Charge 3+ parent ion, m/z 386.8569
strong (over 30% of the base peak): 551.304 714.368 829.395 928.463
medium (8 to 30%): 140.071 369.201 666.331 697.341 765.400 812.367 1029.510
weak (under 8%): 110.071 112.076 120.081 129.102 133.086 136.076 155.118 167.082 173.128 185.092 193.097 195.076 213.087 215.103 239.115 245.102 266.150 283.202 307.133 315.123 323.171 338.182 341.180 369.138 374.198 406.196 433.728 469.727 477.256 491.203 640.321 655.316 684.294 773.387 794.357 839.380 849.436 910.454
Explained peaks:
immonium Y	136.076
b(2)-H2O	213.087
internal VD	215.103
y(2)	338.182
y(6)-H2O 2+	406.196
y(3)-NH3	477.256
y(4)-NH3	640.321
y(5)-NH3	697.341
y(5)	714.368
y(6)-NH3	812.367
y(6)	829.395
y(7)-H2O	910.454
y(7)	928.463
y(8)	1029.510
Best hit: ETVDGYRRY
Probability correct: 99%
Alternative assignments: nothing close
Mods: none
Molecular formula: C50H75N15O17
Theoretical neutral mass: 1157.5465 Da
Error: +2.0 ppm
Explained intensity: 65%
Bond coverage: 5 of 8
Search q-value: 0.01
From protein: Exocyst complex component 6 (EXOC6, Q8TAG9)
Protein positions: 326-334
Species: Homo sapiens

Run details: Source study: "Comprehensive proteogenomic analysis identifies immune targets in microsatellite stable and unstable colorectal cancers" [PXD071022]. Organism of origin: Homo sapiens. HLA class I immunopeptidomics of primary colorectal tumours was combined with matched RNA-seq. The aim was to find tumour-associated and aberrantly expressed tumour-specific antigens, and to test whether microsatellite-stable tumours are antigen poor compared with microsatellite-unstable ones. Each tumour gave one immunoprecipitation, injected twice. Recorded for this sample: material: primary tumor tissue (large intestine); clinical group: colorectal adenocarcinoma; extract: HLA class I peptides (W6/32 immunoprecipitation). Data were acquired on peptides that had not been treated with a protease. Analysis was carried out on Orbitrap Ascend.